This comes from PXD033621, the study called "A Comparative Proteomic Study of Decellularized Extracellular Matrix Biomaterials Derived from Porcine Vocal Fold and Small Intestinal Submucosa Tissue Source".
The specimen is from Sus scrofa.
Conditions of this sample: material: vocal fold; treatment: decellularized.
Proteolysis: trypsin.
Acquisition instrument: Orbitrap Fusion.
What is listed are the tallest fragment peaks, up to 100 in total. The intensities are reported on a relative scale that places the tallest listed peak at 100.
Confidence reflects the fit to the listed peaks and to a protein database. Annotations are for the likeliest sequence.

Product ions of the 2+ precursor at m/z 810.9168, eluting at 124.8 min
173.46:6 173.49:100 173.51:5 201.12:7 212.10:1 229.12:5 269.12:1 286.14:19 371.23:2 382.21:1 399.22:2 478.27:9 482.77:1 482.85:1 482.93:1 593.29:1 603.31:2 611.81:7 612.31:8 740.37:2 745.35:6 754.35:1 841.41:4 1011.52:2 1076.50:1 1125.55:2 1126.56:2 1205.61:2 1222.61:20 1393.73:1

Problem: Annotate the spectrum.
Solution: y4+ at 478.27 | y5+ +D at 593.29 | y6+ +F at 740.37 | y7+ +T at 841.41 | y9+ +GL at 1011.52 | y10+ +N at 1125.55 | y11+ +P at 1222.61 | y11++ at 611.81 | b2+ +DI at 229.12 | b3+ +G at 286.14 | b4+ +L at 399.22 | b11-NH3+ at 1126.56 | a2+ at 201.12 | a4+ at 371.23 | int PNG at 269.12 | int GLPN at 382.21 | y11++ 13C at 612.31

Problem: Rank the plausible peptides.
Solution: DIGLPNGLTFDPFSK
Estimated confidence: almost certain

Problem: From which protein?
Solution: Nidogen-2 (NID2, A0A8D1KR58), residues 1288 to 1302 (not unique: other genes encoding it, 3).